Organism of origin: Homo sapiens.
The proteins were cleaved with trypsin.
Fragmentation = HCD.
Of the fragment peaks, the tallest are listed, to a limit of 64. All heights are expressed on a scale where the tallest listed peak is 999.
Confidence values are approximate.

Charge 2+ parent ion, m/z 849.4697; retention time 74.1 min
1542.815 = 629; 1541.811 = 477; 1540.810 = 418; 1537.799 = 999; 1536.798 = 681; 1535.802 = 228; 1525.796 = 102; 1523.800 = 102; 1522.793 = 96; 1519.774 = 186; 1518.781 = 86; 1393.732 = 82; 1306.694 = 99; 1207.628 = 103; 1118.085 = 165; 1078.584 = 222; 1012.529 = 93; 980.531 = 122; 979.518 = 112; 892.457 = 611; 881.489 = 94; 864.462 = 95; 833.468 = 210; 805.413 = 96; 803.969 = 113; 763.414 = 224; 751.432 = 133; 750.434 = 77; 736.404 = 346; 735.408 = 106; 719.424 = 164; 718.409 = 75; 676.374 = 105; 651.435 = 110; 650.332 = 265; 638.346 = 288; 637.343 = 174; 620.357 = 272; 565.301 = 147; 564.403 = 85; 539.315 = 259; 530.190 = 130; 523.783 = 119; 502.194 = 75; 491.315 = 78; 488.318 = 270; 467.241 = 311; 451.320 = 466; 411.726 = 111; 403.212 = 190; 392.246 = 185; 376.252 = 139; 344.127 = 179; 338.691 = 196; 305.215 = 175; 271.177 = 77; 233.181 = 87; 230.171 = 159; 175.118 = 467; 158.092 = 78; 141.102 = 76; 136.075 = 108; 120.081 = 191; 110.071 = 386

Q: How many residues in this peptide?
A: The peptide has 12 residues.

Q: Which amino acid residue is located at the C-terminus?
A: Arginine, written R.

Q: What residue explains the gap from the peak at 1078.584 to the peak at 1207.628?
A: Difference 129.044, in line with glutamate (E) (residue mass 129.043).

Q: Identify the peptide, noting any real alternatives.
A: [TMTpro]-SVEVNFTESLLR
ID confidence: 0.99
Other candidates: -

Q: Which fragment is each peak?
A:
| m/z | ion |
|---|---|
| 175.118 | y1 |
| 620.357 | b3 |
| 488.318 | y4 |
| 1078.584 | y9 |
| 833.468 | b5 |
| 120.081 | imm. F |
| 392.246 | b1 |
| 305.215 | whole tag |
| 719.424 | b4 |
| 980.531 | b6 |
| 979.518 | y8 |
| 1207.628 | y10 |
| 1306.694 | y11 |
| 491.315 | b2 |
| 158.092 | y1-NH3 |
| 271.177 | y2-NH3 |
| 718.409 | y6 |

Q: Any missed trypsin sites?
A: None were missed.

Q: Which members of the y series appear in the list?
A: y1, y4, y6, y8, y9, y10 and y11.

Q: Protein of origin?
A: Programmed cell death protein 10 (PDCD10, Q9BUL8), residues 71 to 82.

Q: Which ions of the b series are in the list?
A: b1, b2, b3, b4, b5 and b6.